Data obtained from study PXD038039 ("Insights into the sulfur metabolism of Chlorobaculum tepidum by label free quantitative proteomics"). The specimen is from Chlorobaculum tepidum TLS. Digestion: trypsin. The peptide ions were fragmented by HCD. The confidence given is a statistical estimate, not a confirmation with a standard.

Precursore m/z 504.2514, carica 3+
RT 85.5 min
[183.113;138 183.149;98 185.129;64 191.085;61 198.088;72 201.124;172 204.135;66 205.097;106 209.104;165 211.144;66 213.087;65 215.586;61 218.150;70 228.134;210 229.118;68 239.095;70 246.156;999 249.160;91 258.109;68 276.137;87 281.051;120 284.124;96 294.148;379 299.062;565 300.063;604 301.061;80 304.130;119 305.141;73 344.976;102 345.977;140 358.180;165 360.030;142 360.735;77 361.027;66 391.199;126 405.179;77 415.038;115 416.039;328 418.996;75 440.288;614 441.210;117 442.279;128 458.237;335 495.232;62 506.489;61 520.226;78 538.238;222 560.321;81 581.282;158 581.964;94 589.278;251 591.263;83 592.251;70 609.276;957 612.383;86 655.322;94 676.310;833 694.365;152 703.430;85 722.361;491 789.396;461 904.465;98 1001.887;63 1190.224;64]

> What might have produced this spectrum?
HAANSGAIISMPDAR
How sure: 99%

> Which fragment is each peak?
mz,ion
183.113,IS-H2O internal
185.129,AI internal
201.124,IS internal
209.104,b2
213.087,PD internal
246.156,y2
284.124,PDA internal
305.141,b7++
441.210,y4-NH3
458.237,y4
520.226,b6-H2O
538.238,b6
581.282,a7
589.278,y5
591.263,b7-H2O
592.251,b7-NH3
609.276,b7
676.310,y6
694.365,a8
722.361,b8
789.396,y7
904.465,b10-H2O

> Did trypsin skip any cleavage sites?
Zero missed sites.

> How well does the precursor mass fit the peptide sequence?
Theory gives m/z 504.2525; the error is then -2.3 ppm.

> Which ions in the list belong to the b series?
b2, b6, b7 and b8.

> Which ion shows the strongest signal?
You are looking at y2 at m/z 246.156, which corresponds to the last 2 residues (AR), charge 1+.